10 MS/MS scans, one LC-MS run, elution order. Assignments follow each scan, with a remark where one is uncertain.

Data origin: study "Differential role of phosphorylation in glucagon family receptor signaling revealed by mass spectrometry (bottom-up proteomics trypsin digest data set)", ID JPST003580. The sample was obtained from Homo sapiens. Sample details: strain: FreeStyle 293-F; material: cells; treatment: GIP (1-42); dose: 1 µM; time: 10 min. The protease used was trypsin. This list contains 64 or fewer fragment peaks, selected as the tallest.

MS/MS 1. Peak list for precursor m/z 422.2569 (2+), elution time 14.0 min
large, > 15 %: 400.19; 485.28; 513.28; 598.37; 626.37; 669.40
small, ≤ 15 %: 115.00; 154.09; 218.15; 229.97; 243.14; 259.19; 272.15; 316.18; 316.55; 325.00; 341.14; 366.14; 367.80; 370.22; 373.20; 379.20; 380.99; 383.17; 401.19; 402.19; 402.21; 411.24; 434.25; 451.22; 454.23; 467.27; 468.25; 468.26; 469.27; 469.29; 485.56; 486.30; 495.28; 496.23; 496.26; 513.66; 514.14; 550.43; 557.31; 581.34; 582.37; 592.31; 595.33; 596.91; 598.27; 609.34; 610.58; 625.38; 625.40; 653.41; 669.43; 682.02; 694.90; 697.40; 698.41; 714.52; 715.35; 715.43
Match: none found

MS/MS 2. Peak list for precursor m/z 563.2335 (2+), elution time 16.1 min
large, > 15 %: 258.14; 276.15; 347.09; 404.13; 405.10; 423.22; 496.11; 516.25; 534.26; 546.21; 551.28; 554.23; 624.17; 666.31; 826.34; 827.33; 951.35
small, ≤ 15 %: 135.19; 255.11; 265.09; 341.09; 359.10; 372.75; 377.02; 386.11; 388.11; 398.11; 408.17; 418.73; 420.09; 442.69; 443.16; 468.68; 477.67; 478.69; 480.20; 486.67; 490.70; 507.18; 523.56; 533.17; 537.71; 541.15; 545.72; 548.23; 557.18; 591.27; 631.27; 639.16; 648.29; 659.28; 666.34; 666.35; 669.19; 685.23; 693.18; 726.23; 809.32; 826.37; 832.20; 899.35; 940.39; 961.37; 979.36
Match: unknown

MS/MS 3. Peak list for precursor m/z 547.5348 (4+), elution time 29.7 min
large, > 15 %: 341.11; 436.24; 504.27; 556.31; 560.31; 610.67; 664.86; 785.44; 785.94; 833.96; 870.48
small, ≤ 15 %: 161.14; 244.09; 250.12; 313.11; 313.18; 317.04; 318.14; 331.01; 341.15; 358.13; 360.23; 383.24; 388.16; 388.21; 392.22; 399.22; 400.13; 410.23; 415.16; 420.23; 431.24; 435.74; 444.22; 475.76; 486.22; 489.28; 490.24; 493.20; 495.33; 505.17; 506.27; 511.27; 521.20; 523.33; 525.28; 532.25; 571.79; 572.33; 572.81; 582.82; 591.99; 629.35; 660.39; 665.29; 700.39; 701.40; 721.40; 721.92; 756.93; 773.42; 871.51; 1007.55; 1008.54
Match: DQNYPGAIAIHHPNVAEK[Carbamidomethyl]R - 65%; alternatively DQNYPGAIAIHHPNVAE[Carbamidomethyl]KR - 10%
Same sequence; the site is what is uncertain.
Fragment assignments (top candidate): 244.09 = b2, 313.18 = internal GAIA, 341.11 = b3-NH3, 358.13 = b3, 360.23 = y2, 388.21 = internal IHH, 435.74 = y7^2, 489.28 = y3, 504.27 = y8^2, 521.20 = b4, 556.31 = y15^3, 560.31 = y4, 572.81 = y9^2, 610.67 = y16^3, 629.35 = y10^2, 664.86 = y11^2, 721.40 = y12^2, 756.93 = y13^2, 773.42 = y6, 785.44 = y14^2, 785.94 = y14^2 M+1, 833.96 = y15^2, 870.48 = y7, 1007.55 = y8

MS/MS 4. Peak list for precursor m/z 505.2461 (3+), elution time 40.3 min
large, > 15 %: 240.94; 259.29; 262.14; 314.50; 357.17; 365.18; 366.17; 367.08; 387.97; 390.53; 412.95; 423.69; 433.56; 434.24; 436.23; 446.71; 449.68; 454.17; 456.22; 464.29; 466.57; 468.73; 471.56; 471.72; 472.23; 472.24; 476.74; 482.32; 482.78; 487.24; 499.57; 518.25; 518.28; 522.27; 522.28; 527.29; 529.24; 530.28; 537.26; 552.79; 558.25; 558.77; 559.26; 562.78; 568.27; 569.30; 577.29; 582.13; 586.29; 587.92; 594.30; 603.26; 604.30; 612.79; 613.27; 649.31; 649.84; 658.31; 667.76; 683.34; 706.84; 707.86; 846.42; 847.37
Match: TPELNLDQFH[Carbamidomethyl]DK - 60%; alternatively TPELNLDQFHD[Carbamidomethyl]K - 5%
Same sequence; the site is what is uncertain.
Fragment assignments (top candidate): 262.14 = y2, 357.17 = y5-H2O^2, 366.17 = y5^2, 423.69 = y6^2, 456.22 = y3, 471.56 = y11^3, 471.72 = y7-NH3^2, 499.57 = precursor-NH3^3, 537.26 = y8^2, 649.31 = y10-H2O^2, 658.31 = y10^2, 706.84 = y11^2

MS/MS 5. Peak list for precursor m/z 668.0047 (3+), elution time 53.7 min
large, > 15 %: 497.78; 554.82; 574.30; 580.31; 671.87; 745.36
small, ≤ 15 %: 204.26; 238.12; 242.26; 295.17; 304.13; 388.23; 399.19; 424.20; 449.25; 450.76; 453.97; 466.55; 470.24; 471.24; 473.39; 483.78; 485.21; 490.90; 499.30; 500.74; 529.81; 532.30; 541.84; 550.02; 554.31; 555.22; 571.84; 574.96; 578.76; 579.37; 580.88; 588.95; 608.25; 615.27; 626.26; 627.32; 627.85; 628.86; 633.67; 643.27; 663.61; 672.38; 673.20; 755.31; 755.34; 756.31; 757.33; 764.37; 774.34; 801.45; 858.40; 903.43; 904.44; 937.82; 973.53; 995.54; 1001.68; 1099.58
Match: SAPWNSFLPPPPPM[Carbamidomethyl]PGPR - 35%
Fragment assignments: 424.20 = b4-H2O, 626.26 = b6-NH3, 643.27 = b6, 903.43 = b8, 904.44 = b8 M+1, 1099.58 = y10

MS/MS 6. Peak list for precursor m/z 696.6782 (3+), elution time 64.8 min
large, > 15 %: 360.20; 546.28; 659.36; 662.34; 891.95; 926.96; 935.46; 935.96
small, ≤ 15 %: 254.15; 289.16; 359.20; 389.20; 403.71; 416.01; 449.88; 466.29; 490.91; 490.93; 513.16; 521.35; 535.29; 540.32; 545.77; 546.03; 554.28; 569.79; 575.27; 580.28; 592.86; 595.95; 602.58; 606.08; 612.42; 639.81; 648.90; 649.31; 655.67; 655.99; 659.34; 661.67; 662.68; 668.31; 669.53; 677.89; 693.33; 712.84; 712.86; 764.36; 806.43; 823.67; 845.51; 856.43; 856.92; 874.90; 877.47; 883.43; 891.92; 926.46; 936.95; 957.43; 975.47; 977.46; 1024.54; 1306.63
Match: LSASSLTM[Carbamidomethyl]ESFAFLWAGGR - 35%; alternatively [Carbamidomethyl]-LSASSLTMESFAFLWAGGR - 25%; alternatively LSASSLTME[Carbamidomethyl]SFAFLWAGGR - 10%
Same sequence; the site is what is uncertain.
Fragment assignments (top candidate): 254.15 = b3-H2O, 289.16 = y3, 359.20 = b4, 360.20 = y4, 403.71 = y7^2, 546.28 = y5, 659.36 = y6, 806.43 = y7, 856.43 = y15-H2O^2, 856.92 = y15-NH3^2, 877.47 = y8, 935.46 = y17-H2O^2, 935.96 = y17-H2O^2 M+1, 977.46 = b9, 1024.54 = y9

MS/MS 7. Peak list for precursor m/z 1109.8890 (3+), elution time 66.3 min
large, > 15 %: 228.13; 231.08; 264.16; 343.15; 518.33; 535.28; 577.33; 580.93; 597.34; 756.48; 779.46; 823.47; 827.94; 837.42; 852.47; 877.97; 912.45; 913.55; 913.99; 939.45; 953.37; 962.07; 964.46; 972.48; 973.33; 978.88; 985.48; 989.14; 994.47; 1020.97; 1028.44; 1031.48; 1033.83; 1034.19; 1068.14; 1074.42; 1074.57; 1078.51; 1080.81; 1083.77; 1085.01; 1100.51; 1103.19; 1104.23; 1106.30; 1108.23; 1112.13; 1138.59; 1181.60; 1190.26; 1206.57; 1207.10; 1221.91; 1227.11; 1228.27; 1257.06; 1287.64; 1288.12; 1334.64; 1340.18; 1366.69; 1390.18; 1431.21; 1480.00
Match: unidentified

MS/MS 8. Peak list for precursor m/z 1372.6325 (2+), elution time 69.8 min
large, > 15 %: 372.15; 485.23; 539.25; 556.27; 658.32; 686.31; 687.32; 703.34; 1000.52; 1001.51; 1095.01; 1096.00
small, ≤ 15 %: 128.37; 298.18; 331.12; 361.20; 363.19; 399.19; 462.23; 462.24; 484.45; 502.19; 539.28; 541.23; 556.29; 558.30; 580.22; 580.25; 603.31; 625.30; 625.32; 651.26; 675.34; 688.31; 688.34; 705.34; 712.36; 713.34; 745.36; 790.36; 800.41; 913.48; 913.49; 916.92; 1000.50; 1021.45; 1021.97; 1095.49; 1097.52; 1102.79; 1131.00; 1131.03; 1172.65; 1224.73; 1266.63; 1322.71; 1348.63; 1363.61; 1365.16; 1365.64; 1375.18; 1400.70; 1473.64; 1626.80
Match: [Carbamidomethyl]-GQELAFPLSPDWQVDYESYTWR - 40%
Fragment assignments: 361.20 = y2, 372.15 = b3, 462.24 = y3, 485.23 = b4, 539.25 = b5-NH3, 556.27 = b5, 625.30 = y4, 686.31 = b6-NH3, 703.34 = b6, 800.41 = b7, 913.48 = b8, 1000.52 = b9, 1095.01 = y17^2, 1363.61 = precursor-H2O^2

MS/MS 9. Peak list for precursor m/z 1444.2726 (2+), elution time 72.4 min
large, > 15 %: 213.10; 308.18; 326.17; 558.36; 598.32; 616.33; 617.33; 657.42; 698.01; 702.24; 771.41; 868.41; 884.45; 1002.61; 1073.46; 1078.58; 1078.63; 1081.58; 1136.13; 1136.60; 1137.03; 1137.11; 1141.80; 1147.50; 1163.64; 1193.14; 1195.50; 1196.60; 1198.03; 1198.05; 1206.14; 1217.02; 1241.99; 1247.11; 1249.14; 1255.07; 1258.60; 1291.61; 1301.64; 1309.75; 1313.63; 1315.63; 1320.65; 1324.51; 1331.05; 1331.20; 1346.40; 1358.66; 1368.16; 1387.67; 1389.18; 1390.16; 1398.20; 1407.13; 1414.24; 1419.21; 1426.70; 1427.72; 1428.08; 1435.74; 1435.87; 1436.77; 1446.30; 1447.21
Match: ISTSLNPGNPVNNQIFLQ[Deamidated]EYVANLLK - 25%; alternatively ISTSLNPGNPVNNQIFLQEYVANLLK selected as M+1 - 25%
Either deamidation, or the instrument picked a heavier isotope.
Fragment assignments (top candidate): 558.36 = y5, 598.32 = b6-H2O, 616.33 = b6, 657.42 = y6, 884.45 = b9, 1078.58 = y9, 1136.60 = y20^2, 1137.11 = y20^2 M+1, 1291.61 = b13-NH3, 1435.74 = precursor-NH3^2

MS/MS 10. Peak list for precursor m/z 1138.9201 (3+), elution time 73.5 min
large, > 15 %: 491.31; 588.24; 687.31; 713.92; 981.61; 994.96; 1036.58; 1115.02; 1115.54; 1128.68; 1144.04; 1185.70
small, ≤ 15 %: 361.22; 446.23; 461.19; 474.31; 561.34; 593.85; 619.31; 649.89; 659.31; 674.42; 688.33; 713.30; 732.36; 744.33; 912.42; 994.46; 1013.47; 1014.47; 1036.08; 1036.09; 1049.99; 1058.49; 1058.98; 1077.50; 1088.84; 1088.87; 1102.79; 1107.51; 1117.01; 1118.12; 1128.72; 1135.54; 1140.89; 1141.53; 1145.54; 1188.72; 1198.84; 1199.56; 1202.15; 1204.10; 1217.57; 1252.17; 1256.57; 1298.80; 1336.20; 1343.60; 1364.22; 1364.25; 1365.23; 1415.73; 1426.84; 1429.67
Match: LC[Carbamidomethyl]ADGAVGPATNESPGIDYVQIGFPPLLSIVSR selected as M+1 - 80%
Fragment assignments: 361.22 = y3, 474.31 = y4, 491.31 = y9^2, 561.34 = y5, 588.24 = b6, 649.89 = y12^2, 659.31 = a7, 674.42 = y6, 687.31 = b7, 713.92 = y13^2, 744.33 = b8, 912.42 = b10, 981.61 = y9, 1013.47 = b11, 1014.47 = b11 M+1, 1036.08 = y19^2, 1036.58 = y19^2 M+1, 1128.68 = y10, 1185.70 = y11, 1256.57 = b13, 1298.80 = y12, 1343.60 = b14, 1364.22 = y26^2, 1426.84 = y13